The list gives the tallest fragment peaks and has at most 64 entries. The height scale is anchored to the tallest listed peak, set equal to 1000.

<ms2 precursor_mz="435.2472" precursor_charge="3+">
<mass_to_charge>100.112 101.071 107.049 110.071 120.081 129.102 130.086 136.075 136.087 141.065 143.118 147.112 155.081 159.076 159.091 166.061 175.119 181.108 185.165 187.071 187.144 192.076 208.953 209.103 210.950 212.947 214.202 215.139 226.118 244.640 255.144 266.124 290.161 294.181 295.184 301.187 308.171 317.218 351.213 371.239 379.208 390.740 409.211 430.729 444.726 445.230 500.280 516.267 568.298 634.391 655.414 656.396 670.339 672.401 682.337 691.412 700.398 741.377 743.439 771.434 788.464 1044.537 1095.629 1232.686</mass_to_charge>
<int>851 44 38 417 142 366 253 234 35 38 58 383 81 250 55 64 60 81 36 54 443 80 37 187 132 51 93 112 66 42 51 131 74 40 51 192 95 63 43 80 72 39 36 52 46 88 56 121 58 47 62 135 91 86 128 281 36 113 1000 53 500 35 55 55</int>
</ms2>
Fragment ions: y1 +K (147.112) | y3 +GL (317.218) | y6 +AFV (634.391) | y7 +G (691.412) | y8 +P (788.464) | y11 +GIH (1095.629) | y12 +H (1232.686) | b2 +AH (209.103) | b3 +G (266.124) | b4 +I (379.208) | b5 +H (516.267) | b7 +PG (670.339) | b8 +A (741.377) | b9++ +F (444.726) | b11 +VG (1044.537) | y1-H2O (129.102) | y1-NH3 (130.086) | y8-NH3 (771.434) | a2 (181.108) | a4 (351.213) | internal PGA (226.118) | internal HGI (308.171) | internal HGIH (445.230) | Imm-H (110.071) | Imm-F (120.081)
Call: AHGIHPGAFVGLK (firm)
Molecular formula: C61H94N18O14
Theoretical neutral mass: 1302.7197 Da
Error: +0.1 ppm
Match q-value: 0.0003
Measured neutral mass: 1302.720 Da

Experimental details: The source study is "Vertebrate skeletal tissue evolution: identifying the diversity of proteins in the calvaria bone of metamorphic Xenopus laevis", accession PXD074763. Sampled organism(s): Xenopus laevis. The study characterises the protein composition of calvaria (frontoparietal) bone from metamorphic Xenopus laevis tadpoles, to compare variation between sister proteins produced by gene duplication. Bone matrix proteins were extracted sequentially with guanidine (E1) and then EDTA (E2) and analysed by shotgun proteomics. Conditions of this sample: material: calvaria bone (frontoparietal); time: stage NF60 (metamorphic tadpole). Enzyme used for proteolysis: trypsin. Measured on Q Exactive HF-X. Fragment m/z values are singly charged equivalents where a charge could be assigned, and as recorded otherwise.